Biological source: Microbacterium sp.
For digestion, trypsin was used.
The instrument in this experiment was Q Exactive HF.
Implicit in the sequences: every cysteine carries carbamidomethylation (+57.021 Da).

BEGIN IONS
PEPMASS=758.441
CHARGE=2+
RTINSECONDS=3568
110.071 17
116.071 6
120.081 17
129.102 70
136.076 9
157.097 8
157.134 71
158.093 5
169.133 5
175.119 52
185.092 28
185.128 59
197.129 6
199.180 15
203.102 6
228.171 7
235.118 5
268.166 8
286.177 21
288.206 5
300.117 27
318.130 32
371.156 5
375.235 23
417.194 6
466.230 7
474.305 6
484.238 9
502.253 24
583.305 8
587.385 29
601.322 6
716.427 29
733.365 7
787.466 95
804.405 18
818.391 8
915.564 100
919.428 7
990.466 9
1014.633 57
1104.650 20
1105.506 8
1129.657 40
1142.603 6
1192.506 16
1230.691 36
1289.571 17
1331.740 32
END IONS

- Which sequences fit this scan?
  ALTTDVKAELVSIR, 0.99

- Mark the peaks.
    915.564 y8
  787.466 y7
  157.134 a2
  185.128 b2
  1014.633 y9
  175.119 y1
  1129.657 y10
  1230.691 y11
  318.130 int(TTD)
  1331.740 y12
  716.427 y6
  587.385 y5
  185.092 int(TT-H2O)
  300.117 int(TTD-H2O)
  502.253 b5
  375.235 y3
  286.177 b3
  484.238 b5-H2O
  583.305 b6-H2O
  268.166 b3-H2O
  228.171 int(VK)
  474.305 y4
  601.322 b6
  203.102 int(TT)
  158.093 y1-NH3
  288.206 y2